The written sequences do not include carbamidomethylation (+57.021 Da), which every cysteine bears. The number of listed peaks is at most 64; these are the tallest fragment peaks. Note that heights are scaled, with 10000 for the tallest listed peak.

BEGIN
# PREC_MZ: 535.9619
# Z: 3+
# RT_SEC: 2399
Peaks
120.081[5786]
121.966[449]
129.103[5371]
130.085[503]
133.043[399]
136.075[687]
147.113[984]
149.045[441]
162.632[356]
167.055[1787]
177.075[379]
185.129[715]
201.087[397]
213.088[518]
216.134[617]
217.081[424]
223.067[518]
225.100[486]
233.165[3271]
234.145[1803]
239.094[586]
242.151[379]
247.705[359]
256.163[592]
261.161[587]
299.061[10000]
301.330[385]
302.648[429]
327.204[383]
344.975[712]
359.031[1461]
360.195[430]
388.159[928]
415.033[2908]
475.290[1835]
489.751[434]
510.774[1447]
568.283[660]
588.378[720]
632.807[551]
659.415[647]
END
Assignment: FIKPTCAEALAAVSK
Certainty: 90%
Theoretical neutral mass: 1604.8596 Da | Intensity explained: 45% | Cleavages seen: 6 of 14 | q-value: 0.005 | Species: Rattus norvegicus | Measured neutral mass: 1604.864 Da
Interpreted peaks:
ion	m/z
y1	147.113
y2	234.145
y5	475.290
y6	588.378
y7	659.415
b2	261.161
y1-H2O	129.103
y1-NH3	130.085
y2-H2O	216.134
a2	233.165
internal AAV	242.151
internal KPT	327.204
Imm-F	120.081
Imm-C(cam)	133.043

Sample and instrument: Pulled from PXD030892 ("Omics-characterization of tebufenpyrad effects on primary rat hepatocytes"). The sample was sourced from Rattus norvegicus. Sample details: treatment: vehicle (DMSO); dose: 0 µM (1% DMSO); time: 24 h. Digest: trypsin. The instrument was Q Exactive.